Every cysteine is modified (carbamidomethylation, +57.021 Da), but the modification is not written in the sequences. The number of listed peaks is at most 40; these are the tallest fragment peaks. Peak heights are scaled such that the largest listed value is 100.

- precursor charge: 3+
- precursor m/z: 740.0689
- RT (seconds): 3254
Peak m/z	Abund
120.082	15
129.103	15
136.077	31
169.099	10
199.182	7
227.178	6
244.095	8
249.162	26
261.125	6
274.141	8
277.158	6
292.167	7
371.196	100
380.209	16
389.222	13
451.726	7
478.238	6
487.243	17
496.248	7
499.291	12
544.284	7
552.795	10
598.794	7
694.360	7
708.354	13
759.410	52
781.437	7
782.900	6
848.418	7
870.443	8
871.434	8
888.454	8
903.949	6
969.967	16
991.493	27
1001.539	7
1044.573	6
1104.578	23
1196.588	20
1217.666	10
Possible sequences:
#1 GADKVNTFSALLLEPYKPPSA [0.90]
Elemental formula: C102H160N24O31; Calculated monoisotopic mass: 2217.1681 Da; Error: +7.5 ppm; Intensity explained: 72%; Protein match: ATPase GET3 (GET3, O43681); Species: Homo sapiens; Precursor neutral mass: 2217.185 Da; Stretches of unproven order: G1-D3, K4-A10, P15-Y16, P19-A21
Peak labels: 120.082: immonium F, 136.077: immonium Y, 199.182: LL-CO internal, 227.178: LL internal, 244.095: b3, 261.125: PY internal, 274.141: y3, 292.167: YK internal, 371.196: y4, 380.209: y7^2, 389.222: PYK internal, 451.726: b9-H2O^2, 487.243: b10-H2O^2, 496.248: b10^2, 499.291: y5, 544.284: b11-NH3^2, 552.795: b11^2, 759.410: y7, 870.443: y8-H2O, 871.434: y8-NH3, 888.454: y8, 991.493: b10, 1001.539: y9, 1104.578: b11, 1217.666: b12

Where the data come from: Origin (species): Homo sapiens. Fragmentation | HCD.